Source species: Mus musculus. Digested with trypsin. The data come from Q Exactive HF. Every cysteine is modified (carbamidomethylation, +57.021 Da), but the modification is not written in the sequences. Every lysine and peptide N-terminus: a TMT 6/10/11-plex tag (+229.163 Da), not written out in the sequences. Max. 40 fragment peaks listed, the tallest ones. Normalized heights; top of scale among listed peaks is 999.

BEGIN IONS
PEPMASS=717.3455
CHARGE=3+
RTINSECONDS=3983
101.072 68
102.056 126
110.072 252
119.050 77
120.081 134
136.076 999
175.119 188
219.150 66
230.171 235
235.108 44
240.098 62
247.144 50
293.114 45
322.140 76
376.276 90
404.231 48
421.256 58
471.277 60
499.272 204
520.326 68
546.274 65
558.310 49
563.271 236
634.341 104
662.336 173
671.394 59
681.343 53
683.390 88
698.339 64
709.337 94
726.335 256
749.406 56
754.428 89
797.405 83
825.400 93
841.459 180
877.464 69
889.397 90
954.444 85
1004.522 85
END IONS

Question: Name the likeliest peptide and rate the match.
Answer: M(ox)GEYYEQYSAYVFVR, 0.99

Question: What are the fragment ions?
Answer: 101.072 is imm(Q), 102.056 is imm(E), 120.081 is imm(F), 136.076 is imm(Y), 175.119 is y1+, 219.150 is int(VF-CO), 230.171 is tag ion, 235.108 is int(AY), 247.144 is int(VF), 293.114 is int(EY), 322.140 is int(YSA), 404.231 is y3-NH3+, 421.256 is y3+, 499.272 is b3-CH4SO+, 520.326 is y4+, 563.271 is b3+, 662.336 is b4-CH4SO+, 683.390 is y5+, 698.339 is a4+, 726.335 is b4+, 754.428 is y6+, 825.400 is b5-CH4SO+, 841.459 is y7+, 889.397 is b5+, 954.444 is b6-CH4SO+, 1004.522 is y8+

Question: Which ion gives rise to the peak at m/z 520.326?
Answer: At m/z 520.326 the ion is y4+, which denotes the last 4 residues (VFVR), charge 1+.

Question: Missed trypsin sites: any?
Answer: Zero.